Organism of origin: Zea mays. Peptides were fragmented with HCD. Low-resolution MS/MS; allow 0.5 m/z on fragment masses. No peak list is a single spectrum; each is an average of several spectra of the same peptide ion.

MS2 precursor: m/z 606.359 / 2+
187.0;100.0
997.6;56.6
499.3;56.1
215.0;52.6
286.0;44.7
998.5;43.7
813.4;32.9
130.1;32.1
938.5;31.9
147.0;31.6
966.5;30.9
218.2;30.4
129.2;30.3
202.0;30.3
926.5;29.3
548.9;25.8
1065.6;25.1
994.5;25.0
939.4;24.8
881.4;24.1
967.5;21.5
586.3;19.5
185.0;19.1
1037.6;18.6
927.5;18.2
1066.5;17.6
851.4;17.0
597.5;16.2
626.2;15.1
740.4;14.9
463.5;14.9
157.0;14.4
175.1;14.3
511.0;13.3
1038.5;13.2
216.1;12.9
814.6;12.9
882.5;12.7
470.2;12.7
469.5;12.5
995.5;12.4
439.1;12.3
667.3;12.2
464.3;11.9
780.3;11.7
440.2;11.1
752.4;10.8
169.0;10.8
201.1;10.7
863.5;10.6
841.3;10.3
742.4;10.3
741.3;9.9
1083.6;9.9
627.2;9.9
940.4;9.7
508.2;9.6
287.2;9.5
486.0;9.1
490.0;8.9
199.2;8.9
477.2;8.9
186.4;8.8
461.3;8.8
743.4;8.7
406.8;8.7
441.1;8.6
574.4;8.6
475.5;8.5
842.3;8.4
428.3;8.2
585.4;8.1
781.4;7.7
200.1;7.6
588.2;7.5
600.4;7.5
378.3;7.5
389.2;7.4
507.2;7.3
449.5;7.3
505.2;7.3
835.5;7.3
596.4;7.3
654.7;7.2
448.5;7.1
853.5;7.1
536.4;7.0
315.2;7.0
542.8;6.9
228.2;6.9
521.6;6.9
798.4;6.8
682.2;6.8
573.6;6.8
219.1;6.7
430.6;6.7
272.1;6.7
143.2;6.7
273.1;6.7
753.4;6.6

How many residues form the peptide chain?
A total of 12 residues.

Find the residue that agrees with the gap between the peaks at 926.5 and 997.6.
Spacing 71.1 -> alanine (A), residue mass 71.0.

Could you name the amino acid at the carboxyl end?
K, that is, lysine.

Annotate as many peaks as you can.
{"147.0": "y_1 +K", "218.2": "y_2 +A", "586.3": "y_6", "742.4": "y_7 +R", "813.4": "y_8 +A", "926.5": "y_9 +L", "997.6": "y_10 +A", "499.3": "y_10(2+)", "548.9": "y_11(2+) +V", "215.0": "b_2 +DV", "286.0": "b_3 +A", "470.2": "b_5 +LA", "780.3": "b_8 +RPG", "881.4": "b_9 +T", "994.5": "b_10 +I", "1065.6": "b_11 +A", "201.1": "y_2-NH3", "863.5": "b_9-H2O", "187.0": "a_2", "752.4": "a_8", "853.5": "a_9", "597.5": "precursor-H2O(2+)", "781.4": "b_8 iso1", "814.6": "y_8 iso1", "882.5": "b_9 iso1", "927.5": "y_9 iso1", "995.5": "b_10 iso1", "998.5": "y_10 iso1", "1066.5": "b_11 iso1"}

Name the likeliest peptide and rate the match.
DVALARPGTIAK
How sure: 0.99
Alternative assignments: none close

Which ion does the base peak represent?
m/z: 187.0 | Ion: a_2 | Description: the first 2 residues (DV), charge 1+, minus CO

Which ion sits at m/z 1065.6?
The signal at m/z 1065.6 is annotated b_11: the first 11 residues (DVALARPGTIA), charge 1+.

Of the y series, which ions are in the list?
y1, y2, y6, y7, y8, y9, y10 and y11.

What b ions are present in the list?
b2, b3, b5, b8, b9, b10 and b11.